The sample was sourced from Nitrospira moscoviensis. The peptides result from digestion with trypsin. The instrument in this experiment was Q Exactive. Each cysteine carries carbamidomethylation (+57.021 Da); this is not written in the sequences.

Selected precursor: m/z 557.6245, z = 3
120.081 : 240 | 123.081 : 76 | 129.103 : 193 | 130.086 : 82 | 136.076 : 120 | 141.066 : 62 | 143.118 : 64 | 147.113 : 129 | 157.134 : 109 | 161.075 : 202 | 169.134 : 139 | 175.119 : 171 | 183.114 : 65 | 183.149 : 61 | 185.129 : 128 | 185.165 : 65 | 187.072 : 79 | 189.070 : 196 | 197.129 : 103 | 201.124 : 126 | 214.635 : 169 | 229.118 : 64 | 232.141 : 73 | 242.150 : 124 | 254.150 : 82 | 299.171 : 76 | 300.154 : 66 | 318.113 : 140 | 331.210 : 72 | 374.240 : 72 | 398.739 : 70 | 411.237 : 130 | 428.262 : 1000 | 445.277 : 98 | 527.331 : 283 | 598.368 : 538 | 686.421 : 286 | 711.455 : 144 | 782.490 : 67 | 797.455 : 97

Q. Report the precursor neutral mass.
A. 1669.852 Da, where the mass equals 3 times (m/z − 1.00728).

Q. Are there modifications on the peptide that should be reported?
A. No, nothing to report.

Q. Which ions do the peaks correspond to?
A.
157.134 → int(AI-CO)
161.075 → a2
169.134 → int(VP-CO)
175.119 → y1
185.129 → int(AI)
189.070 → b2
197.129 → int(VP)
201.124 → int(EV-CO)
214.635 → y4++
229.118 → int(EV)
232.141 → y2
254.150 → int(PVG)
318.113 → b3
331.210 → y3
411.237 → y4-NH3
428.262 → y4
527.331 → y5
598.368 → y6
711.455 → y7
782.490 → y8

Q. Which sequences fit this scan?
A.
1) GMEVQDTGAAIAVPVGR 99%

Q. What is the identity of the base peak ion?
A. At m/z 428.262: y4, corresponding to the last 4 residues (PVGR), charge 1+.

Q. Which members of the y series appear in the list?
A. y1, y2, y3, y4, y5, y6, y7 and y8.

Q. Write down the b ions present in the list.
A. b2 and b3.

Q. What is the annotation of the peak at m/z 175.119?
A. m/z 175.119 represents y1, namely the last residue (R), charge 1+.